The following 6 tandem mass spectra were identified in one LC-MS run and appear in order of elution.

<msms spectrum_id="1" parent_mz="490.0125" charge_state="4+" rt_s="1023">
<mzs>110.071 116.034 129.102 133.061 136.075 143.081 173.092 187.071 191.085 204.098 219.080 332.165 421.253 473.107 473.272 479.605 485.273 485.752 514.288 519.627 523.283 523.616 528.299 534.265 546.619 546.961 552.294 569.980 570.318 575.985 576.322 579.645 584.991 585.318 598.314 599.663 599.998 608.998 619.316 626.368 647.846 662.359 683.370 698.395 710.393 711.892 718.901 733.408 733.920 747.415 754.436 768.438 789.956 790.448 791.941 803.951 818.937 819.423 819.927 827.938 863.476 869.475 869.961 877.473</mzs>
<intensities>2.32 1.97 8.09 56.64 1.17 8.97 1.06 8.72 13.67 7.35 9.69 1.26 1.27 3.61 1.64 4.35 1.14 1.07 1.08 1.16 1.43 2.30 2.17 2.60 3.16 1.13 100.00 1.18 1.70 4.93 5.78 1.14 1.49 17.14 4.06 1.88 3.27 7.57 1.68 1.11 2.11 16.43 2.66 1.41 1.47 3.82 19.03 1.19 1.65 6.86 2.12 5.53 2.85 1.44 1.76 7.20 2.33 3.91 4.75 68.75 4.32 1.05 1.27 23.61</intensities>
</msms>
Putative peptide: SMIKKPRPTRAEGSDVAN
Probability: 90%
Error: -0.1 ppm
Bond coverage: 7 of 17
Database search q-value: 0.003
Protein: Pyruvate kinase PKM (PKM, P14618)
Fragment assignments:
- b15³⁺, 552.294
- b15²⁺, 827.938
- y1, 133.061
- b16²⁺, 877.473
- b16³⁺, 585.318
- a2, 191.085
- b2, 219.080
- y2-NH3, 187.071
- b17³⁺, 608.998
- y2, 204.098
- b15-NH3²⁺ iso1, 819.927
- b15-NH3²⁺, 819.423
- b15-H2O²⁺, 818.937
- y1-NH3, 116.034
- b12²⁺, 698.395
- b7²⁺, 421.253
- b3, 332.165
- p-NH3⁴⁺, 485.752

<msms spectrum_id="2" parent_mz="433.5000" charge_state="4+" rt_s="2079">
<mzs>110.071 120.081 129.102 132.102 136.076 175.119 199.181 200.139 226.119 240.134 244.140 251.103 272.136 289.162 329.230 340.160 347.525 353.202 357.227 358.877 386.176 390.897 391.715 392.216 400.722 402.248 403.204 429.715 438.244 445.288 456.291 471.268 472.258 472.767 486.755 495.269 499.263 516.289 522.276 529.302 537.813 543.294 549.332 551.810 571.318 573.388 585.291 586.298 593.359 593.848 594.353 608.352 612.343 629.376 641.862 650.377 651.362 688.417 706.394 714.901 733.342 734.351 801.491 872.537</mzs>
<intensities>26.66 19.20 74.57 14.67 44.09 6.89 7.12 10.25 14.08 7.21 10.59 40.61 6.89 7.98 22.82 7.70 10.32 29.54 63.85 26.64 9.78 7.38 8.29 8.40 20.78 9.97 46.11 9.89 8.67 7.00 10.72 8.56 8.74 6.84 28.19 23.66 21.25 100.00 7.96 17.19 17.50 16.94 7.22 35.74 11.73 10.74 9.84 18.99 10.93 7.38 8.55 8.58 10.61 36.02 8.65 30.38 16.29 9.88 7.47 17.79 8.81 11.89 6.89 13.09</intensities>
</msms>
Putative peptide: HRDLKPQNLLINRN
Probability: 99%
Error: +0.5 ppm
Bond coverage: 8 of 13
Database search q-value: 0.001
Protein: Cyclin-dependent kinase 5 (CDK5, Q00535)
Fragment assignments:
- y4, 516.289
- y3, 403.204
- y5, 629.376
- b9²⁺, 551.810
- b5, 650.377
- b8-NH3²⁺, 486.755
- imm(H), 110.071
- b8²⁺, 495.269
- y4-NH3, 499.263
- b9-NH3²⁺, 543.294
- y5-NH3, 612.343
- y3-NH3, 386.176
- b7²⁺, 438.244
- b10²⁺, 608.352
- y2, 289.162
- b4, 522.276
- internal PQN, 340.160
- y2-NH3, 272.136

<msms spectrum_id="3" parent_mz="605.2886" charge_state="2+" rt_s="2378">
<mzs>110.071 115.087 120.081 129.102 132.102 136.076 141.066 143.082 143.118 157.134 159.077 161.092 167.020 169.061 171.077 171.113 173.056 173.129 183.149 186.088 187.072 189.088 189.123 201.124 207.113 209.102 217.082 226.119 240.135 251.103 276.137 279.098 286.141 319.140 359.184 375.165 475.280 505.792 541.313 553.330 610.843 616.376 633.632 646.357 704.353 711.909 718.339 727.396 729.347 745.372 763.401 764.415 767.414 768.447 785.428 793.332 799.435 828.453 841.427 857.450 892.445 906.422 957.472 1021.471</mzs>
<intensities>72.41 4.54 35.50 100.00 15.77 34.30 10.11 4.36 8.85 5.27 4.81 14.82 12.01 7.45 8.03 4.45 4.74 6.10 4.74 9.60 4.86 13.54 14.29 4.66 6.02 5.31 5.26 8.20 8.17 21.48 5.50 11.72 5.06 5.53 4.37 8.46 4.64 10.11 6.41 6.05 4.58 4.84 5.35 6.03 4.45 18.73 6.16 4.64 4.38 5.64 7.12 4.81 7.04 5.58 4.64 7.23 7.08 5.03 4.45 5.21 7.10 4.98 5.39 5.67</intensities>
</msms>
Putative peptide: TSEEM[Oxidation]KAIDGL
Probability: 99%
Error: +2.6 ppm
Bond coverage: 8 of 10
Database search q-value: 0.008
Fragment assignments:
- y1, 132.102
- a2, 161.092
- y2, 189.123
- b2, 189.088
- b2-H2O, 171.077
- b7, 793.332
- y7, 763.401
- y8, 892.445
- y3-H2O, 286.141
- b8, 906.422
- y6, 616.376
- y2-H2O, 171.113
- b7-CH4SO, 729.347

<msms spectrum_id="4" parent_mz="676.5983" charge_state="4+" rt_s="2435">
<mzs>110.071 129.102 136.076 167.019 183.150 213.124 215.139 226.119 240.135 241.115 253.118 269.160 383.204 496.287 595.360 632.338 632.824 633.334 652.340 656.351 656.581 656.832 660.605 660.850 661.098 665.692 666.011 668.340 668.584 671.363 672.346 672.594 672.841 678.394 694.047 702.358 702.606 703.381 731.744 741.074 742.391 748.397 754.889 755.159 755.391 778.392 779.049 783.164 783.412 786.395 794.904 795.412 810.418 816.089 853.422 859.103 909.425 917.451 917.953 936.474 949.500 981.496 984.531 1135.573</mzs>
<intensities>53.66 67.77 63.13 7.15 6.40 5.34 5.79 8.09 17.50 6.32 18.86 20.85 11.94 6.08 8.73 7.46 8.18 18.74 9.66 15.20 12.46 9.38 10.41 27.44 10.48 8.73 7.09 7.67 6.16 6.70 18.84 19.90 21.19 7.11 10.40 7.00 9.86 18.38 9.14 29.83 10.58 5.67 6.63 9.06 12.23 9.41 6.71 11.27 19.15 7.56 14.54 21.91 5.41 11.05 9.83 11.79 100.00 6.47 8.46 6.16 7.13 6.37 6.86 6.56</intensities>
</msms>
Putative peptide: KELAQTTRTAYGPNGMNKM[Oxidation]VINHL
Probability: 99%
Error: +0.3 ppm
Bond coverage: 13 of 23
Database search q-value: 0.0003
Protein: T-complex protein 1 subunit theta (CCT8, P50990)
Fragment assignments:
- imm(Y), 136.076
- imm(H), 110.071
- b12²⁺, 660.850
- b15²⁺ iso1, 795.412
- p-NH3⁴⁺ iso2, 672.841
- y2, 269.160
- p-NH3⁴⁺ iso1, 672.594
- p-NH3⁴⁺, 672.346
- b2-H2O, 240.135
- b15²⁺, 794.904
- b7-NH3, 755.391
- y3, 383.204
- y23³⁺, 859.103
- y22³⁺, 816.089
- y6, 742.391
- b12-NH3²⁺, 652.340
- y21³⁺, 778.392
- y5, 595.360
- b17²⁺ iso1, 917.953
- b15-NH3²⁺, 786.395
- b11²⁺, 632.338
- y6-CH4SO, 678.394
- y8, 984.531
- b17²⁺, 917.451
- b18²⁺, 981.496
- b2-NH3, 241.115
- y4, 496.287
- b4-NH3²⁺, 213.124

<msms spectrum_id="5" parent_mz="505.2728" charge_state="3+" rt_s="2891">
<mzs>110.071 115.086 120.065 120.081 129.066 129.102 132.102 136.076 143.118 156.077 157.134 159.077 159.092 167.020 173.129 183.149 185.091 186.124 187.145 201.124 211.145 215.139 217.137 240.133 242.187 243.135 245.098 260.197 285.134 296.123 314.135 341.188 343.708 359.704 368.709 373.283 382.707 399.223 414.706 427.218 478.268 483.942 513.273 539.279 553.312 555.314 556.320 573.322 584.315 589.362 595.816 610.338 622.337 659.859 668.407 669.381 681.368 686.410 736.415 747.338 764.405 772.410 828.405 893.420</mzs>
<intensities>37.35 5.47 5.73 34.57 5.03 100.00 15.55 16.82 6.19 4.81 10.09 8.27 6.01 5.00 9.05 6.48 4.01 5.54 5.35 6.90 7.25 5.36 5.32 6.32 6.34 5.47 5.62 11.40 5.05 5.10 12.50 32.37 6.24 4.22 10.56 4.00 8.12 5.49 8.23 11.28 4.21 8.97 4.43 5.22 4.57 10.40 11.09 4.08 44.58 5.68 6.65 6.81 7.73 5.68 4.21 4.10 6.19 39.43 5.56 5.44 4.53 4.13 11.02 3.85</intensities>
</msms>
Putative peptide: AGLRGEPM[Oxidation]PSELKL
Probability: 99%
Error: -0.3 ppm
Bond coverage: 8 of 13
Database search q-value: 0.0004
Protein: Glyoxylate reductase/hydroxypyruvate reductase (GRHPR, Q9UBQ7)
Fragment assignments:
- b6, 584.315
- y6, 686.410
- b7²⁺, 341.188
- y1, 132.102
- internal PSE, 314.135
- y2, 260.197
- internal PSEL, 427.218
- a6, 556.320
- b8, 828.405
- internal PSELK, 555.314
- p-CH4SO³⁺, 483.942
- b8²⁺, 414.706
- y2-H2O, 242.187
- y6²⁺, 343.708
- b7, 681.368
- y5, 589.362
- y3²⁺, 187.145
- internal PSE-H2O, 296.123
- b2, 129.066
- b8-CH4SO, 764.405
- y6-NH3, 669.381
- y3, 373.283

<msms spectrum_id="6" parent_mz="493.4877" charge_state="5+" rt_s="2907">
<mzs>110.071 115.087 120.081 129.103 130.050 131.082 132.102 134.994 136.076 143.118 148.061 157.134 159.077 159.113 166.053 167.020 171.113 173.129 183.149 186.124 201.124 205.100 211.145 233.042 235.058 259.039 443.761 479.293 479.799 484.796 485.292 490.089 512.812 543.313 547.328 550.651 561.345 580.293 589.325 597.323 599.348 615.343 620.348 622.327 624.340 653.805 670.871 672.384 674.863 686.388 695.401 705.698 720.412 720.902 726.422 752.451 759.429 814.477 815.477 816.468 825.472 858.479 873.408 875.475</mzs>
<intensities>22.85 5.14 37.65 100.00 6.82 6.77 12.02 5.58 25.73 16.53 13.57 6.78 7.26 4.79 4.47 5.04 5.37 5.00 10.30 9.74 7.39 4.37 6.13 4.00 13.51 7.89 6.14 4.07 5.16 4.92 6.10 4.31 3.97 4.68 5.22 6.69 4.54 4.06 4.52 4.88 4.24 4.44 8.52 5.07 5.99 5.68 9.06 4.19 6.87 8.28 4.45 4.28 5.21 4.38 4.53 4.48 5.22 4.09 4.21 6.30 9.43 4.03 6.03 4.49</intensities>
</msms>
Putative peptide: ASKSVNVKPLVTHRFPLEKALE
Probability: 90%
Error: +0.5 ppm
Bond coverage: 9 of 21
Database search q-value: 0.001
Protein: Sorbitol dehydrogenase (SORD, Q00796)
Fragment assignments:
- imm(F), 120.081
- imm(H), 110.071
- y1, 148.061
- y14²⁺, 825.472
- y11²⁺, 670.871
- y10²⁺, 620.348
- b7, 686.388
- b2, 159.077
- y1-H2O, 130.050
- a2, 131.082
- y14³⁺, 550.651
- y14-H2O²⁺, 816.468
- y12²⁺, 720.412
- y19³⁺, 726.422
- y5, 589.325
- p-NH3⁵⁺, 490.089
- b8 iso1, 815.477
- b8, 814.477
- b10²⁺, 512.812

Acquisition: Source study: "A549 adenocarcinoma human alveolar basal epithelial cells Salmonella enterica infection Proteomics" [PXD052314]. The study covers Escherichia coli and Homo sapiens. Sample conditions: strain: A549; material: cells. Data were acquired on peptides that had not been treated with a protease. For these measurements the instrument was Orbitrap Exploris 480 and fragmentation was done by HCD.